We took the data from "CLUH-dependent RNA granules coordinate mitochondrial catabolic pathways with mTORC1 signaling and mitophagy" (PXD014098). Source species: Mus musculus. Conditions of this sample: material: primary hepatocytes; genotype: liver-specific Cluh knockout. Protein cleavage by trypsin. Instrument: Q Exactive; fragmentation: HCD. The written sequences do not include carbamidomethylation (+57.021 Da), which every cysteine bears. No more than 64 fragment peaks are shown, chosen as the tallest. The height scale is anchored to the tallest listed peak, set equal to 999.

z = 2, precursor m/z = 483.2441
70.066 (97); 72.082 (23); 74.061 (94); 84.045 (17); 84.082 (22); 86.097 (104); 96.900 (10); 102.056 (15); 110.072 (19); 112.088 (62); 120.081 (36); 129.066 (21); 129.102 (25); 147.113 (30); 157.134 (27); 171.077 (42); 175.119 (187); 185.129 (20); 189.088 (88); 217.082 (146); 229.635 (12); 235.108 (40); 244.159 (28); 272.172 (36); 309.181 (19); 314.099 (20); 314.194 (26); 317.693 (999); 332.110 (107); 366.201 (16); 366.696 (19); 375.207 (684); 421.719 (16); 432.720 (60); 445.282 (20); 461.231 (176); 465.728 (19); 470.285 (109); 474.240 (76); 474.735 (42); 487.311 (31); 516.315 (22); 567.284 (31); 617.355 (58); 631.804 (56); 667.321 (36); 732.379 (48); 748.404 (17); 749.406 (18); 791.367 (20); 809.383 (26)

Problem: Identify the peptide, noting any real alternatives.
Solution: TDDFGVRR
ID confidence: 0.99

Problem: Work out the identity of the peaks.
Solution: 72.082 imm. V, 74.061 a1, 112.088 imm. R-NH3, 120.081 imm. F, 175.119 y1, 189.088 a2, 217.082 b2, 244.159 y4++, 309.181 y5-NH3++, 314.099 b3-H2O, 314.194 y2-NH3, 317.693 y5++, 332.110 b3, 366.201 y6-H2O++, 366.696 y6-NH3++, 375.207 y6++, 432.720 y7++, 470.285 y4-NH3, 474.240 parent-H2O++, 474.735 parent-NH3++, 487.311 y4, 617.355 y5-NH3, 732.379 y6-NH3, 749.406 y6, 791.367 b7

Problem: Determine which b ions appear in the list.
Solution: b2, b3 and b7.